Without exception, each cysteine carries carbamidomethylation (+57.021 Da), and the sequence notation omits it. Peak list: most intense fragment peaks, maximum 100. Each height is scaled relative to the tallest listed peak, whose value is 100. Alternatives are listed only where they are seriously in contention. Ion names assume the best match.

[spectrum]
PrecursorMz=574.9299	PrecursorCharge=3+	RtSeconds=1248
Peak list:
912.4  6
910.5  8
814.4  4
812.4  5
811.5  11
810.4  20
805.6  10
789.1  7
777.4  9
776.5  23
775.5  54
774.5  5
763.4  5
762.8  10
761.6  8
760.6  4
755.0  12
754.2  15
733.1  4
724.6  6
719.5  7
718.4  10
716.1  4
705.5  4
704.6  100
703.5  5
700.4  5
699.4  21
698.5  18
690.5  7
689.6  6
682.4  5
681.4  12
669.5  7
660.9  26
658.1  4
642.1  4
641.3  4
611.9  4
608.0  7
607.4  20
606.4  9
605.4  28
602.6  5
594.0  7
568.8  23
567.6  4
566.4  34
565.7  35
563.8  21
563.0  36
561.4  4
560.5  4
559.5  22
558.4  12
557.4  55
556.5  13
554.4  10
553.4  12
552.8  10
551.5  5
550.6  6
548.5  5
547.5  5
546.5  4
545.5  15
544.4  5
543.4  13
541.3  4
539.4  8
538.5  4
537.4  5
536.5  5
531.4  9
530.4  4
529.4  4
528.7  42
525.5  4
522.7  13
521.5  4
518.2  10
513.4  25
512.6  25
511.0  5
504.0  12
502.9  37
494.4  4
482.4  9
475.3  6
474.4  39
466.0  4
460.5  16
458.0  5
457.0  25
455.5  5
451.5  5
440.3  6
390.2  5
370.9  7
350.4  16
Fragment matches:
* 474.4 = y(4)
* 602.6 = y(5)
* 699.4 = y(6)
* 698.5 = b(6)
* 660.9 = b(12)²⁺
* 566.4 = b(5)-H2O
* 681.4 = b(6)-NH3 or y(6)-H2O
* 475.3 = y(4) 13C
* 567.6 = b(5)-H2O 13C
* 700.4 = y(6) 13C
Putative peptide: YHPDANPNDPQAQQK (0.90)
PTMs: none
Chemical formula: C73H107N23O26
Calculated mass: 1721.7758 Da
Precursor error: -4.6 ppm
Share of listed intensity explained: 13%
Bonds covered: 5 of 14
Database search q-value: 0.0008
Measured neutral mass: 1721.768 Da
Order not shown by the fragments: Y1-N6, P7-D9, Q13-K15

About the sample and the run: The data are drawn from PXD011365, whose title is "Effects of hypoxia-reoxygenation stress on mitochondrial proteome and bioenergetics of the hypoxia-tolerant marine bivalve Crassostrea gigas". The sample under study is from Magallana gigas. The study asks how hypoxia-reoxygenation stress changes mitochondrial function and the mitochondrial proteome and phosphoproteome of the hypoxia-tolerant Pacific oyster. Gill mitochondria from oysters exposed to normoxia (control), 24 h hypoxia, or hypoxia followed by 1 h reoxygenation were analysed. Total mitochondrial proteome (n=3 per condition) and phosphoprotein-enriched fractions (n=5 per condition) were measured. Recorded for this sample: material: gill mitochondria; extract: phosphoprotein-enriched mitochondrial proteins. For digestion, trypsin was used. The fragments were produced by CID. Fragments were measured at unit resolution, so match them within 0.5 m/z.